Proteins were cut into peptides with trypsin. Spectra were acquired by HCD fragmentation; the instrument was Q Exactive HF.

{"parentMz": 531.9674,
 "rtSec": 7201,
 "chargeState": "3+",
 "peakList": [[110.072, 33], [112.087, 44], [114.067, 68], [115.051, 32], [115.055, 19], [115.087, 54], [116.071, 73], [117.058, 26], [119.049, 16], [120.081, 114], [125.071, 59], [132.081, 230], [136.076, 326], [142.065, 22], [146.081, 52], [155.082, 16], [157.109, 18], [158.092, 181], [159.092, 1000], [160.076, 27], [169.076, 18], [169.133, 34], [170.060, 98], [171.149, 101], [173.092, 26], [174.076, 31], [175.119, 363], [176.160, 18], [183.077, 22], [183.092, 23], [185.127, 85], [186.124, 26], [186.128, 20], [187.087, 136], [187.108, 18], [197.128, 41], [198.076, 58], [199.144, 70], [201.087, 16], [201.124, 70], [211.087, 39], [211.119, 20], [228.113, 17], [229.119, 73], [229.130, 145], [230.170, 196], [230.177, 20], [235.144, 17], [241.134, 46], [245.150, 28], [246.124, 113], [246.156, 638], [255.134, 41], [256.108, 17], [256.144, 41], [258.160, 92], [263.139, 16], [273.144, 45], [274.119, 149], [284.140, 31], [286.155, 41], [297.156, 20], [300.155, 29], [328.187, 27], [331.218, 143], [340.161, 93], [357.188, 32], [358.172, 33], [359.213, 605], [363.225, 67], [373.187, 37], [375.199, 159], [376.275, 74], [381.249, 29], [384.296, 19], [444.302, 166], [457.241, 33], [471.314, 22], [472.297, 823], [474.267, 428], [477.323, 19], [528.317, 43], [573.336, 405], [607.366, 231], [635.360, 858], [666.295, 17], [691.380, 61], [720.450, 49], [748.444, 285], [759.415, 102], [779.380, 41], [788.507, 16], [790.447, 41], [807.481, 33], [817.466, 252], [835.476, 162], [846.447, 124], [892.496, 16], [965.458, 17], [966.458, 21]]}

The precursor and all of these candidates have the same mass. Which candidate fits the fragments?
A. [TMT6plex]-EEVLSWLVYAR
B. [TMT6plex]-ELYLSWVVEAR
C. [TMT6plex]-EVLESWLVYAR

Answer: B
Tally of matched b and y ions: 3 for A, 12 for B and 3 for C.

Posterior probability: 99%
Matched peaks: 112.09 -> immonium R-NH3, 136.08 -> immonium Y, 157.11 -> y1-H2O, 158.09 -> y1-NH3, 159.09 -> immonium W, 171.15 -> int VV-CO, 173.09 -> int EA-CO, 175.12 -> y1, 183.08 -> int EA-H2O, 199.14 -> int VV, 201.09 -> int EA, 201.12 -> int LS, 229.12 -> int VE, 229.13 -> y2-NH3, 230.17 -> whole tag, 246.12 -> int SW-CO, 246.16 -> y2, 256.11 -> int SW-H2O, 258.16 -> int WV-CO, 274.12 -> int SW, 286.16 -> int WV, 300.16 -> int VEA, 328.19 -> int VVE, 331.22 -> a1, 357.19 -> y3-H2O, 358.17 -> y3-NH3, 359.21 -> b1, 373.19 -> int SWV, 375.20 -> y3, 444.30 -> a2, 457.24 -> y4-NH3, 472.30 -> b2, 474.27 -> y4, 573.34 -> y5, 607.37 -> a3, 635.36 -> b3, 720.45 -> a4, 748.44 -> b4, 759.42 -> y6, 807.48 -> a5, 817.47 -> b5-H2O, 835.48 -> b5, 846.45 -> y7